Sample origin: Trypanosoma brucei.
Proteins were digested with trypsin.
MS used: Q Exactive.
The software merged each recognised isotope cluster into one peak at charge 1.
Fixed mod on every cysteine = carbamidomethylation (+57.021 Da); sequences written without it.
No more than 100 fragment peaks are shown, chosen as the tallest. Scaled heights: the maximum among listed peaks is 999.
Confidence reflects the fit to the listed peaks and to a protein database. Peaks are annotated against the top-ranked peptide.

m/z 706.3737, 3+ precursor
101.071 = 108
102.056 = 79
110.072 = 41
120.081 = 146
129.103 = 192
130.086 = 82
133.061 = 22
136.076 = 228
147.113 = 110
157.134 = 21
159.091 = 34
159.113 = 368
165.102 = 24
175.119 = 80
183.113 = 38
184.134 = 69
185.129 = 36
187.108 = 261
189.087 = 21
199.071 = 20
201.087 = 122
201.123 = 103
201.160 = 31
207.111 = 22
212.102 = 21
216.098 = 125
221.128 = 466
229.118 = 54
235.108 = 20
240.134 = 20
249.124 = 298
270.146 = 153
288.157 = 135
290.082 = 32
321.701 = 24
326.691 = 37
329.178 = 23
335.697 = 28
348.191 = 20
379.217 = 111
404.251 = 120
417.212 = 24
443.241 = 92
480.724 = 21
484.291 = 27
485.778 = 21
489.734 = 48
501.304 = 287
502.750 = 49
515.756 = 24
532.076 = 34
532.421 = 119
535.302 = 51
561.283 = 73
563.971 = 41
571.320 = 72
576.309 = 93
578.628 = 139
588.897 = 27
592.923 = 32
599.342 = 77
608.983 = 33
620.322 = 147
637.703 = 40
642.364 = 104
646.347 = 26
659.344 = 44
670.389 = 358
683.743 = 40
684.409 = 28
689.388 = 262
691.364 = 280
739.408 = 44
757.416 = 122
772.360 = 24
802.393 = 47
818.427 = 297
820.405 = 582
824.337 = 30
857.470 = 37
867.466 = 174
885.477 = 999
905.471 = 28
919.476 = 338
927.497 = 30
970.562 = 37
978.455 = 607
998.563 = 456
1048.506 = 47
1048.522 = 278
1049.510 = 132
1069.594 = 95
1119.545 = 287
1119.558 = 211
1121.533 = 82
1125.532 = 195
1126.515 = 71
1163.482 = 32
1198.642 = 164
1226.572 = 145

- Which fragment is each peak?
  * 147.11 = y1
* 404.25 = y3
* 620.32 = y5
* 691.36 = y6
* 820.41 = y7
* 919.48 = y8
* 1048.52 = y9
* 1119.56 = y10
* 484.29 = b4
* 571.32 = b5
* 670.39 = b6
* 335.70 = b6++
* 757.42 = b7
* 379.22 = b7++
* 885.48 = b8
* 443.24 = b8++
* 998.56 = b9
* 1069.59 = b10
* 535.30 = b10++
* 1198.64 = b11
* 129.10 = y1-H2O
* 130.09 = y1-NH3
* 802.39 = y7-H2O
* 515.76 = y9-H2O++
* 326.69 = b6-H2O++
* 739.41 = b7-H2O
* 867.47 = b8-H2O
* 970.56 = a9
* 157.13 = int LA-CO
* 159.11 = int SV-CO
* 185.13 = int LA
* 187.11 = int SV
* 201.09 = int AE
* 201.12 = int VE-CO
* 216.10 = int SQ
* 229.12 = int VE
* 101.07 = immonium Q
* 102.06 = immonium E

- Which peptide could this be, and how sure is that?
  VRVESVSQLAEVEASEKEK (confidence 0.99)

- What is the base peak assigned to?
  mz=885.477; ion=b8; description=the first 8 residues (VRVESVSQ), charge 1+